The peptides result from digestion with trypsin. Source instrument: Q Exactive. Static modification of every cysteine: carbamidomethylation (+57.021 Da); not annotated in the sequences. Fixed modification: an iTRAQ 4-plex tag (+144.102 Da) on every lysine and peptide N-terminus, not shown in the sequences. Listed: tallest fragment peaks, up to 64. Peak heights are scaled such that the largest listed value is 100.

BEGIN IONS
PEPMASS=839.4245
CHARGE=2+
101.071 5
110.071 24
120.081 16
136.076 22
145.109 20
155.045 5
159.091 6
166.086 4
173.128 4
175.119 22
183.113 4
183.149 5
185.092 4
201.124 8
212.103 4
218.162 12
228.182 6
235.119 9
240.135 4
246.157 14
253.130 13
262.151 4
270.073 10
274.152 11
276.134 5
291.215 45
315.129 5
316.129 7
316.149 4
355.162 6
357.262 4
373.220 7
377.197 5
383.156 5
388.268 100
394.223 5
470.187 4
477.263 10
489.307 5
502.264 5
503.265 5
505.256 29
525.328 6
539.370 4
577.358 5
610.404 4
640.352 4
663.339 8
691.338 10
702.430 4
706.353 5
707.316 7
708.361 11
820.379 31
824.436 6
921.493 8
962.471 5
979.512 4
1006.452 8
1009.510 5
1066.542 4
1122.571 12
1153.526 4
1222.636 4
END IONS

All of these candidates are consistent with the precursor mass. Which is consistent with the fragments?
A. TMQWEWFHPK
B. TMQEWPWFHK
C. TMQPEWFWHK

It's A: TMQWEWFHPK. The counts of b and y ions that match are 10 for A, 5 for B and 4 for C.

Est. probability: 99%
Peak identities: y2 = 388.268, y1 = 291.215, b5 = 820.379, b3 = 505.256, imm(H) = 110.071, tag ion = 145.109, imm(F) = 120.081, b1 = 246.157, a1 = 218.162, b4 = 691.338, a3 = 477.263, internal HP = 235.119, a4 = 663.339, b6 = 1006.452, internal WE = 316.129, imm(W) = 159.091, y3 = 525.328, b2 = 377.197, imm(Q) = 101.071, b7 = 1153.526